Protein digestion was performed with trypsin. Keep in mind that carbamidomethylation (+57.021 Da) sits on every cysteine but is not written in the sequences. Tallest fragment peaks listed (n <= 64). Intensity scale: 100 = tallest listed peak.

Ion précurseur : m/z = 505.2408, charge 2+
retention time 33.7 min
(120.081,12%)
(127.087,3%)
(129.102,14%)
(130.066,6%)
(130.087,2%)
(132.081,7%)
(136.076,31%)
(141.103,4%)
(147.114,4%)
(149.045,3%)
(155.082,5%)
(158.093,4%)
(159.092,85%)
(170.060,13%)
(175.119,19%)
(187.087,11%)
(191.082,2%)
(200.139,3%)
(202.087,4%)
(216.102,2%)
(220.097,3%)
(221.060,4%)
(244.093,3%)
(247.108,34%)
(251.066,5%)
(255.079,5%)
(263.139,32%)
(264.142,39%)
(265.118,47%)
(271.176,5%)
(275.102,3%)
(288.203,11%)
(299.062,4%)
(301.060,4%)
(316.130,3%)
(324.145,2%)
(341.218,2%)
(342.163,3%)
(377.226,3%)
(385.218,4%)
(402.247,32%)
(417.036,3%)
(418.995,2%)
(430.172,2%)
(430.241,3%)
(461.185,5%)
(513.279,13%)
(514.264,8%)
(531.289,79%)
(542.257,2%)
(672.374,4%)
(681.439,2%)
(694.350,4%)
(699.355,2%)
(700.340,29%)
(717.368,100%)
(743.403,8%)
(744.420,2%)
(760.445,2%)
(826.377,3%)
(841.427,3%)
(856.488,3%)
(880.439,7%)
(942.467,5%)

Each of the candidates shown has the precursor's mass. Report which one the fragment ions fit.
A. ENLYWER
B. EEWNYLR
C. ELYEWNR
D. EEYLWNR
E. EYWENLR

The answer is E, EYWENLR. b and y ions with a match: 3 for A, 3 for B, 2 for C, 2 for D and 6 for E.

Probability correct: 99%
Annotated peaks: y1 +R 175.119, y2 +L 288.203, y3 +N 402.247, y4 +E 531.289, y5 +W 717.368, y6 +Y 880.439, y1-NH3 158.093, y2-NH3 271.176, y3-NH3 385.218, y4-H2O 513.279, y4-NH3 514.264, y5-H2O 699.355, y5-NH3 700.340, b2-H2O 275.102, b3-H2O 461.185, a2 265.118, internal-EN 244.093, internal-WE 316.130, internal-WEN 430.172, Y immonium 136.076, W immonium 159.092